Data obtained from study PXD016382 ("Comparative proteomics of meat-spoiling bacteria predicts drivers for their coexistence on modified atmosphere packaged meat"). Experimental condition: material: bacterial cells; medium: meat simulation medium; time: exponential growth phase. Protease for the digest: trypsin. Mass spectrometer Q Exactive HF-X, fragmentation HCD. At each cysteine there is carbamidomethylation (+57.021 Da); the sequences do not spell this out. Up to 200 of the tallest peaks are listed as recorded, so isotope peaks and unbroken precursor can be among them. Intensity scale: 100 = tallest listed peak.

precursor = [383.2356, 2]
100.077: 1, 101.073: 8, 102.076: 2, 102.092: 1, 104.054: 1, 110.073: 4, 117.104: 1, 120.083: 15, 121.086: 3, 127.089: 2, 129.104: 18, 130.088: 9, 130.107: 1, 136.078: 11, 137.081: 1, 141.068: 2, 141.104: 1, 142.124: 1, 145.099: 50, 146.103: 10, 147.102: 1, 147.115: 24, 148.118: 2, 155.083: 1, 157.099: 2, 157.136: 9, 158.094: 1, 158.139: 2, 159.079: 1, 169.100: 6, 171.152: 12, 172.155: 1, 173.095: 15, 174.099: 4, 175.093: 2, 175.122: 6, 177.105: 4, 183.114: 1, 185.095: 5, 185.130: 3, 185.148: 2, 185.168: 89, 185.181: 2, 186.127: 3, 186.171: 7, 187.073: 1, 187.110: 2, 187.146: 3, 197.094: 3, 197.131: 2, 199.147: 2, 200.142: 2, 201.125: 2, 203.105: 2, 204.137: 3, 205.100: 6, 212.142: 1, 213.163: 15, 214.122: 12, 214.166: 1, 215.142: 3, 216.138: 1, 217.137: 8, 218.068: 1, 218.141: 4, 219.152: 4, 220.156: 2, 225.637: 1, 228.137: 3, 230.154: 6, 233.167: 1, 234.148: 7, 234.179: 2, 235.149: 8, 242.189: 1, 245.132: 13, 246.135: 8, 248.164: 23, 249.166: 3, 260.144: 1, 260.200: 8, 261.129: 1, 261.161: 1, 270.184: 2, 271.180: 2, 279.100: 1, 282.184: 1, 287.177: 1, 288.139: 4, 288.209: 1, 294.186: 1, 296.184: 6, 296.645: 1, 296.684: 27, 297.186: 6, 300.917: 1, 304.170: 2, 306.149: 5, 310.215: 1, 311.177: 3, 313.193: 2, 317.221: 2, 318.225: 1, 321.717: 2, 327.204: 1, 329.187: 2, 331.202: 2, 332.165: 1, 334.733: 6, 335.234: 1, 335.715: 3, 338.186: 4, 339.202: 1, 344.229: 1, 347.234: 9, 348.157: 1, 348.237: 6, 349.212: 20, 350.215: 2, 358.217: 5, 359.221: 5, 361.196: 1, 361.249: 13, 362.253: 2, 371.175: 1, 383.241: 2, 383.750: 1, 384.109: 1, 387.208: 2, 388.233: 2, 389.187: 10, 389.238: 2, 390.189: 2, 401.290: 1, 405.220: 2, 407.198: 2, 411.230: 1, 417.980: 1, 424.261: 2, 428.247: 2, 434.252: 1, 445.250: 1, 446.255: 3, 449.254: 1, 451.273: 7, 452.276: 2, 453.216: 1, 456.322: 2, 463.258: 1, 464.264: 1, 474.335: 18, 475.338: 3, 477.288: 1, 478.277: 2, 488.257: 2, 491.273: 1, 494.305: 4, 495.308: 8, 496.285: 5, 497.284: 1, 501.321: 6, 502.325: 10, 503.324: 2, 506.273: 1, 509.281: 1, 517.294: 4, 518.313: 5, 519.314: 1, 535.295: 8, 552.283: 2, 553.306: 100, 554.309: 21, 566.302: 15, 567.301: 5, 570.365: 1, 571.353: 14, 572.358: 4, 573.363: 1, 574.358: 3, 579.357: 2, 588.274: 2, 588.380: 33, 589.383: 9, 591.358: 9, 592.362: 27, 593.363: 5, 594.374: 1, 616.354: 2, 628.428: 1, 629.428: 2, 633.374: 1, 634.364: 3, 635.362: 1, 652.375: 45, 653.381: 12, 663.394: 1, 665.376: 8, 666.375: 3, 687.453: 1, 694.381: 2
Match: IVGFTTK 0.99
Modified residues: none
Formula: C36H60N8O10
Calculated mass: 764.4432 Da
Intensity explained: 40%
Bond coverage: 6 of 6
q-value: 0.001
Protein: Putative hemin transport system permease protein HrtB (BTBSAS_210012, A0A1D2KDE2)
Organism: Brochothrix thermosphacta
Peak annotations: 120.08 F immonium, 121.09 F immonium isotope, 129.10 y1-18, 130.09 y1-17, 130.11 y1-18 isotope, 147.12 y1, 148.12 y1 isotope, 185.17 a2, 186.17 a2 isotope, 213.16 b2, 214.17 b2 isotope, 230.15 y2-18, 242.19 a3, 248.16 y2, 249.17 y2 isotope, 270.18 b3, 288.14 GFT-18 internal, 304.17 VGF internal, 306.15 GFT internal, 331.20 y3-18, 349.21 y3, 350.22 y3 isotope, 405.22 VGFT internal, 407.20 GFTT internal, 478.28 y4-18, 496.29 y4, 497.28 y4 isotope, 535.30 y5-18, 553.31 y5, 554.31 y5 isotope, 634.36 y6-18, 635.36 y6-18 isotope, 652.38 y6, 653.38 y6 isotope